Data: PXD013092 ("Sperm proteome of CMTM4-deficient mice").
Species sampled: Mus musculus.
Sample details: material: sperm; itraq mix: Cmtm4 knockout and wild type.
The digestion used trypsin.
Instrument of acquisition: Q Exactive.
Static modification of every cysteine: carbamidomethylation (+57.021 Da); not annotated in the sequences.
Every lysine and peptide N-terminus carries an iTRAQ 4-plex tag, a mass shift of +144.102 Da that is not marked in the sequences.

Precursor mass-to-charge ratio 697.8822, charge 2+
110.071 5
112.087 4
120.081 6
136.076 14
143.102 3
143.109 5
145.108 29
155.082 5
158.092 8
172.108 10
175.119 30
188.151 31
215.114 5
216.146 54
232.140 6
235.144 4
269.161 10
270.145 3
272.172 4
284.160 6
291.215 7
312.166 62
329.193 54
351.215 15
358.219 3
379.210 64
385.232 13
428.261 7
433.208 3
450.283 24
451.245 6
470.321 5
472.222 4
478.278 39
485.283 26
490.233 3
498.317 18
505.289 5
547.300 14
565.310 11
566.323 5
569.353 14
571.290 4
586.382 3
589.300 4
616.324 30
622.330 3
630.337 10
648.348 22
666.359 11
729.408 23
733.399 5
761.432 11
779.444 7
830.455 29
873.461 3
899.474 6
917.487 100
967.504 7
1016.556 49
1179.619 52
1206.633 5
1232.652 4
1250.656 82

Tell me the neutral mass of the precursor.
By the relation M = (m/z − 1.00728) × 2, M is 1393.750 Da.

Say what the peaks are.
175.119 y1; 232.140 y2; 329.193 y3; 428.261 y4; 485.283 y5; 616.324 y6; 729.408 y7; 830.455 y8; 917.487 y9; 1016.556 y10; 1179.619 y11; 216.146 b1; 379.210 b2; 478.278 b3; 565.310 b4; 666.359 b5; 779.444 b6; 967.504 b8; 158.092 y1-NH3; 215.114 y2-NH3; 312.166 y3-NH3; 899.474 y9-H2O; 547.300 b4-H2O; 648.348 b5-H2O; 761.432 b6-H2O; 188.151 a1; 351.215 a2; 450.283 a3; 155.082 int. PG; 433.208 int. STLM; 112.087 immonium R-NH3; 136.076 immonium Y; 145.108 intact tag

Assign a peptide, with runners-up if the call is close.
1. AYVSTLMGVPGR [0.99]

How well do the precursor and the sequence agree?
The error is -0.8 ppm, given a calculated m/z of 697.8828.